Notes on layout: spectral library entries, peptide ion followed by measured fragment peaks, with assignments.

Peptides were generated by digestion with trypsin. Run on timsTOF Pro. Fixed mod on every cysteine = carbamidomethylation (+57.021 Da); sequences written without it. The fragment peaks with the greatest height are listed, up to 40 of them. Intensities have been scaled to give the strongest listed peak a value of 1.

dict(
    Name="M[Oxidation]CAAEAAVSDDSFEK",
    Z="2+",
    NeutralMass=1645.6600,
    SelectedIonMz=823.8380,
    mz=[308.072, 379.108, 450.146, 479.242, 510.258, 531.186, 551.188, 559.212, 579.190, 625.285, 630.235, 650.229, 651.319, 676.235, 721.265, 723.256, 740.311, 756.335, 797.330, 801.838, 815.325, 819.005, 820.330, 827.339, 828.400, 926.411, 997.443, 1068.485, 1197.525, 1197.580, 1268.565, 1269.563, 1404.522, 1481.617, 1564.662, 1582.668, 1627.667, 1645.754, 2468.283, 2473.260],
    intensity=[0.220, 0.402, 0.418, 0.090, 0.122, 0.116, 0.088, 0.111, 0.335, 0.432, 0.157, 0.305, 0.093, 0.093, 0.364, 0.105, 0.273, 0.173, 0.104, 0.117, 0.225, 0.164, 0.204, 1.000, 0.088, 0.554, 0.607, 0.757, 0.394, 0.142, 0.189, 0.193, 0.103, 0.282, 0.204, 0.301, 0.155, 0.262, 0.250, 0.264],
    ion=["b2", "b3", "b4", "", "y4", "", "", "", "b5", "y5", "", "b6", "", "", "b7", "", "y6", "b8-64", "", "", "p-17^2", "", "b8", "y7", "", "y8", "y9", "y10", "y11", "", "y12", "y12 iso1", "", "y14-18", "", "", "", "", "", ""]
)
Est. probability: 99%